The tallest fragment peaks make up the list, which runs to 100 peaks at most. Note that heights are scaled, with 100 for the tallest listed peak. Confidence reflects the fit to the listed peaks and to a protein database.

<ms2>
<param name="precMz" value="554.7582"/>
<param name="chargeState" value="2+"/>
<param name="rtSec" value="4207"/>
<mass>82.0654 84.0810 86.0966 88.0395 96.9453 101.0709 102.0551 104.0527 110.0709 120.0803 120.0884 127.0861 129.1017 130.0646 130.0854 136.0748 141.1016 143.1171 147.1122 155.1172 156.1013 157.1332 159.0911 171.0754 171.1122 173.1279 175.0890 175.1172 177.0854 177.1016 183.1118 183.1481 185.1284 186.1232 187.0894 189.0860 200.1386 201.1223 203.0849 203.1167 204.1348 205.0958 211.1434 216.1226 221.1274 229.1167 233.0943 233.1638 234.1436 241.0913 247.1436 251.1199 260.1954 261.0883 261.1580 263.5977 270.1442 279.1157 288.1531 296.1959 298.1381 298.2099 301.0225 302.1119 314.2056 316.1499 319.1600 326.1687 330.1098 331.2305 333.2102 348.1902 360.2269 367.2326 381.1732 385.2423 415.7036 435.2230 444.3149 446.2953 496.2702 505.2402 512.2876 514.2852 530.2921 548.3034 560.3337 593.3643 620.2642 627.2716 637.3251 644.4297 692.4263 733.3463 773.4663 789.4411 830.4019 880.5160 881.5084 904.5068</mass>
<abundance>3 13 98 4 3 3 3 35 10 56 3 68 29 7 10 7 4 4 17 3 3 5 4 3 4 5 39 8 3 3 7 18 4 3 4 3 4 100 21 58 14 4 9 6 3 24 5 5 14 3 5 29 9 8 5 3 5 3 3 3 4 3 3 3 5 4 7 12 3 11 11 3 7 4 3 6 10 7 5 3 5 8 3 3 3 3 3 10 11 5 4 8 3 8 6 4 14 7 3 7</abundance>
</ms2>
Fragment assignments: 84.0810 imm(K-NH3), 86.0966 imm(L/I), 88.0395 imm(D), 104.0527 imm(M), 120.0803 imm(F), 129.1017 y1-H2O+, 130.0854 y1-NH3+, 147.1122 y1+, 159.0911 imm(W), 186.1232 y2-H2O+, 204.1348 y2+, 251.1199 a2+, 279.1157 b2+, 319.1600 y3+, 326.1687 internal PLD, 415.7036 y7++, 505.2402 y4+, 620.2642 y5+, 627.2716 internal PLDWD, 733.3463 y6+, 830.4019 y7+
Leading candidate: FMPLDWDGK, 99%
Modifications: none | Formula: C52H73N11O14S | Cleavages seen: 7 of 8 | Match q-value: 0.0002 | Protein match: Phosphoglucomutase (pgm, A0A0K2GD12) | Protein's organism: Nitrospira moscoviensis | Order not fixed by the main ion series: F1-M2
Likely interfering peptide: DLSTVFIVSK, charge 2, m/z 554.81; its peaks: 229.1167 b2+, 234.1436 y2+, 316.1499 b3+, 333.2102 y3+, 446.2953 y4+, 593.3643 y5+, 880.5160 y8+

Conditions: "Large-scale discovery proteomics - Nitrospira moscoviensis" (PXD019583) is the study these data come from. Derived from Nitrospira moscoviensis. Sample conditions: run type: fraction series; strain: M-1; genome: NZ_CP011801.1; material: cells; medium: NOB mineral salts medium with nitrite; setting: membrane bioreactor, steady state; extract: soluble protein fraction, high pH reversed-phase fractionated; fraction: high pH fraction 6. Protease: trypsin. The instrument in this experiment was Q Exactive.